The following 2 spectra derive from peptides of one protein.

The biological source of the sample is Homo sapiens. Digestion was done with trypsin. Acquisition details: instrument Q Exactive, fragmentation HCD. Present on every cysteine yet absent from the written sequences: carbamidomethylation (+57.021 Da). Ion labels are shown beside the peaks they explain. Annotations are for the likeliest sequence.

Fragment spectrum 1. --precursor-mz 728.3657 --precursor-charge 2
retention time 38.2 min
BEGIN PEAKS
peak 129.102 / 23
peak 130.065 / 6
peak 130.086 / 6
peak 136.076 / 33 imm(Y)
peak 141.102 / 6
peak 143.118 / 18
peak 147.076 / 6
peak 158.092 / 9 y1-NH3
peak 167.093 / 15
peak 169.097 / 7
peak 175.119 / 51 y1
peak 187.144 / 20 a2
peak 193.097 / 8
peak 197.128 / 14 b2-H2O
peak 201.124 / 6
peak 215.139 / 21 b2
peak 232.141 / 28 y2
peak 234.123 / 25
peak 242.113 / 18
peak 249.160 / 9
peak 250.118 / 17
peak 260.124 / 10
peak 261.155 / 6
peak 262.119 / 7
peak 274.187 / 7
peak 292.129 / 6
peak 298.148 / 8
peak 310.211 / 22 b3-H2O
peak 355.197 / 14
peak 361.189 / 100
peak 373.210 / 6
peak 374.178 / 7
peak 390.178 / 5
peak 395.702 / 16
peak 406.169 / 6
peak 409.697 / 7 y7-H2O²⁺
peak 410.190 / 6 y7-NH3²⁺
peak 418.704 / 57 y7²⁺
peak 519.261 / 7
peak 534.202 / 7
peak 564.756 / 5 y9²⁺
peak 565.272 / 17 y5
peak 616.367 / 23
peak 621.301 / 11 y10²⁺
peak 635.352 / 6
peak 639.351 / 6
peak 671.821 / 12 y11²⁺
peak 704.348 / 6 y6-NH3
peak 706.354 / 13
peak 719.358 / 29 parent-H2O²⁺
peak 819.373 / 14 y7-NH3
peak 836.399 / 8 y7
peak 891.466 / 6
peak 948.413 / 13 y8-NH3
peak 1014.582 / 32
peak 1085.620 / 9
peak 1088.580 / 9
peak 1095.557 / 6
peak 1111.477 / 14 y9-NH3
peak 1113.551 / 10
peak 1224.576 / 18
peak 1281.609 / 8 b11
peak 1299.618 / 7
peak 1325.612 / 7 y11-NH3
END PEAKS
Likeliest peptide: ITLYEDRGFQ(+0.98)GR
Probability: 90%
Lower-ranked matches: none found

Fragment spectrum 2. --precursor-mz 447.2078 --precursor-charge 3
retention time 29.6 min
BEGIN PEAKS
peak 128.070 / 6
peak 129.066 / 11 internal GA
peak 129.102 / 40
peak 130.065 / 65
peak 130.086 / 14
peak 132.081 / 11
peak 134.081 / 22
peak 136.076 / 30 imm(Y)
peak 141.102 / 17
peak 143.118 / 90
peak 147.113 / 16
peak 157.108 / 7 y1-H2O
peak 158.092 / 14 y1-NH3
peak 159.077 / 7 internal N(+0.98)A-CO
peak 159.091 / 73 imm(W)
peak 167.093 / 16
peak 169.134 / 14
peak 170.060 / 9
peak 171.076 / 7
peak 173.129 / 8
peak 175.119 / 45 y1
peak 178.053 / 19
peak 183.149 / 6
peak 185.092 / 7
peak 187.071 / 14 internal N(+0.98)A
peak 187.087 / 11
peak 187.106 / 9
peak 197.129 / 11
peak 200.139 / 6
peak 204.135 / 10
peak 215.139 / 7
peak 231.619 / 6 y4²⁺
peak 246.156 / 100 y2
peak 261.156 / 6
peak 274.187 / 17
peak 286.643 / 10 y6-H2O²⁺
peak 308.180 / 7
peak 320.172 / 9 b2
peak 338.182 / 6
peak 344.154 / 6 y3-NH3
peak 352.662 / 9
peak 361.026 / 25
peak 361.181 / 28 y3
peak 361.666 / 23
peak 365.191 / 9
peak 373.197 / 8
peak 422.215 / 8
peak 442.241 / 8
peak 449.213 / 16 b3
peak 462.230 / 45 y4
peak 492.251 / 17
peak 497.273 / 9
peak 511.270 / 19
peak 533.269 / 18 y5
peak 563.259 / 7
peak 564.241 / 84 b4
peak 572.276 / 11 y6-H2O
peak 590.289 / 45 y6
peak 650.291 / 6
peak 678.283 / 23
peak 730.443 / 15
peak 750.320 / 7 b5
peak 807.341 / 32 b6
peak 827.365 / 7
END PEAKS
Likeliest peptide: RYQ(+0.98)DWGATN(+0.98)AR
Probability: 99%
Lower-ranked matches: none found

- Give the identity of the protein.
  Gamma-crystallin D (CRYGD, P07320).

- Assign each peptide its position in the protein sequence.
  ITLYEDRGFQGR (4-15), RYQDWGATNAR (153-163).

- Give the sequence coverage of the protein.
  23 of 174 residues, which is 13%.